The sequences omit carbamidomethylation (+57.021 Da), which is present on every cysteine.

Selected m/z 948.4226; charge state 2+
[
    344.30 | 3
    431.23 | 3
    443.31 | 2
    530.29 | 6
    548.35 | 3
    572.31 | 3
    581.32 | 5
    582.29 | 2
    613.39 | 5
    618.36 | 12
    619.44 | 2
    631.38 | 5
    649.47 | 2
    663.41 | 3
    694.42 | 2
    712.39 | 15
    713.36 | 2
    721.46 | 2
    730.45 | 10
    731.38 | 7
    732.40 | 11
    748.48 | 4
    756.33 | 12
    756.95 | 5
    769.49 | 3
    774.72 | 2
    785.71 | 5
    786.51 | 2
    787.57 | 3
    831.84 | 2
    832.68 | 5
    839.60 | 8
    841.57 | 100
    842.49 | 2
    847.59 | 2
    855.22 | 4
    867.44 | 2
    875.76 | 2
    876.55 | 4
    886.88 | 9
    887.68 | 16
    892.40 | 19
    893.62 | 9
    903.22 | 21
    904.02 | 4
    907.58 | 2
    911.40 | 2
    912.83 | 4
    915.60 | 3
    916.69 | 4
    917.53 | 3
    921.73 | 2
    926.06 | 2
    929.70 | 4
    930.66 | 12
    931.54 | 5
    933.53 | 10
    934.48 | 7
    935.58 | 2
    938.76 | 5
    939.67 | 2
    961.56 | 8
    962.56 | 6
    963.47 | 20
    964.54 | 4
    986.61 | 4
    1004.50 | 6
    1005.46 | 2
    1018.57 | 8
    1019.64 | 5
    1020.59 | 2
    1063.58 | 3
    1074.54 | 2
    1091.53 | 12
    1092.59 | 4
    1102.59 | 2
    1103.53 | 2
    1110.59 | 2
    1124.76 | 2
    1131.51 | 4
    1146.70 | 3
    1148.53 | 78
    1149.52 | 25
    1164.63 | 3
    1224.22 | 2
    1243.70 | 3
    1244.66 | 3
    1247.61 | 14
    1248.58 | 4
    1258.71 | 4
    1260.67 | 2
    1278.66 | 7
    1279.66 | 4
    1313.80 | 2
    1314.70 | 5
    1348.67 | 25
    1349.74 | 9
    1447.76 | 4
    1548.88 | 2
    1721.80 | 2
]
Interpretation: SPYTVTVGQACNPS(fo)ACR (good, 85%)
Modifications: formylation on S14 | Chemical formula: C77H122N24O28S2 | Calculated mass: 1894.8302 Da | Mass error: +0.2 ppm | Intensity explained: 47% | Bond coverage: 11 of 16 | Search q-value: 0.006 | Taxon: Homo sapiens | Stretches of unproven order: S1-Y3, P13-C16
Fragment matches: b4-H2O 431.23 | b5-H2O 530.29 | b5 548.35 | y5 618.36 | y5 isotope 619.44 | b6-H2O 631.38 | b7-H2O 730.45 | y6 732.40 | b7 748.48 | b8-H2O 787.57 | y7 892.40 | b9-H2O 915.60 | b9 933.53 | b9 isotope 934.48 | y8 963.47 | y8 isotope 964.54 | b10-H2O 986.61 | b10 1004.50 | b10 isotope 1005.46 | y9-NH3 1074.54 | y9 1091.53 | y9 isotope 1092.59 | y10-NH3 1131.51 | b11-H2O 1146.70 | y10 1148.53 | y10 isotope 1149.52 | b11 1164.63 | y11 1247.61 | y11 isotope 1248.58 | b12-H2O 1260.67 | b12 1278.66 | b12 isotope 1279.66 | y12 1348.67 | y12 isotope 1349.74 | y13 1447.76 | y14 1548.88 | b16 1721.80

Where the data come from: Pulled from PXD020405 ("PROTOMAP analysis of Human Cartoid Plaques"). The sample was obtained from Homo sapiens. 100 µg protein extract separated on 10% SDS-PAGE; each lane cut into 22 bands, in-gel trypsin digestion; label-free LC-MS/MS on LTQ or LTQ Orbitrap Velos. Sample conditions: material: carotid atherosclerotic plaque tissue; clinical group: carotid atherosclerosis; method: SDS-PAGE in-gel tryptic digest, label-free LC-MS/MS; fraction: gel band 1. The proteins were cleaved with trypsin. Ions fragmented via CID. Fragments were measured at unit resolution, so match them within 0.5 m/z.